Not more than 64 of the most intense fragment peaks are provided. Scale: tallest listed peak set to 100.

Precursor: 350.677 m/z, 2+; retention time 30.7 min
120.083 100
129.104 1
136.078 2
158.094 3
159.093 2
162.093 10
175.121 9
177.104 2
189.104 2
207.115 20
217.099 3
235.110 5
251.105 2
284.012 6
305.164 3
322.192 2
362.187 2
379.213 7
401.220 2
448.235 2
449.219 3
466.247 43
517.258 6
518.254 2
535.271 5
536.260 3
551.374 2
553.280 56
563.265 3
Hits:
- FSSGFR - secure, 99%
Monoisotopic mass: 699.3340 Da; Backbone bonds with an ion: 5 of 5; Source protein: DNA damage-inducible transcript 4-like protein (DDIT4L, Q96D03)
Interpreted peaks: Imm-F = 120.083, y5 = 553.280, y4 = 466.247, a2 = 207.115, y1 = 175.121, y3 = 379.213, b2 = 235.110, y5-H2O = 535.271, y1-NH3 = 158.094, y2-NH3 = 305.164, b2-H2O = 217.099, y4-NH3 = 449.219, y3-NH3 = 362.187, y4-H2O = 448.235, y2 = 322.192

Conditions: Organism: Homo sapiens. The digest was prepared with trypsin. Fragmentation | HCD.